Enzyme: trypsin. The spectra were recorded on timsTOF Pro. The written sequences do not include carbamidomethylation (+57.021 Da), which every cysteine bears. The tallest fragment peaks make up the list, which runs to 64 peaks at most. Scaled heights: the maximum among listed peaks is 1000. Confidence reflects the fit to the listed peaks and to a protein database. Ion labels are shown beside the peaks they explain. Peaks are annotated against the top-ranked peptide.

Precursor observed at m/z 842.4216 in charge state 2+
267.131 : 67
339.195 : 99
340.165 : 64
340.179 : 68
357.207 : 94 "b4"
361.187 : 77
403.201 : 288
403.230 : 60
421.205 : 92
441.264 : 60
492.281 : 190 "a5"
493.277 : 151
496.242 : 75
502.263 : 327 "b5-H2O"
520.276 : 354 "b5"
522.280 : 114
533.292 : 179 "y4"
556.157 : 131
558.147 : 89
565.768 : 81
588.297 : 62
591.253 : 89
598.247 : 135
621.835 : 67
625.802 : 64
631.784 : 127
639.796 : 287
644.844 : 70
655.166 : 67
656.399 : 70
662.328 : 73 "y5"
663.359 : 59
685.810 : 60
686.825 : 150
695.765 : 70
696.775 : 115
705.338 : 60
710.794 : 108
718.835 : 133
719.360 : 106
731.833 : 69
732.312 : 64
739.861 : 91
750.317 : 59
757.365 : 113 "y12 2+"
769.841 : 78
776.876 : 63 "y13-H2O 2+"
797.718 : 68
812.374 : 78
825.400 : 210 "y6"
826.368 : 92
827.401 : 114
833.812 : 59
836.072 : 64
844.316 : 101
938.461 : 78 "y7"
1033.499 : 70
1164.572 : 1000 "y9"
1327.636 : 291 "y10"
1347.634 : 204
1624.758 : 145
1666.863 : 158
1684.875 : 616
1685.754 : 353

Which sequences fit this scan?
LGVSYPEIYEMQVR, almost certain, 99%

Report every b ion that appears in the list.
b4 and b5.

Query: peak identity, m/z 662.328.
m/z 662.328 is assigned as y5, that is, the last 5 residues (EMQVR), charge 1+.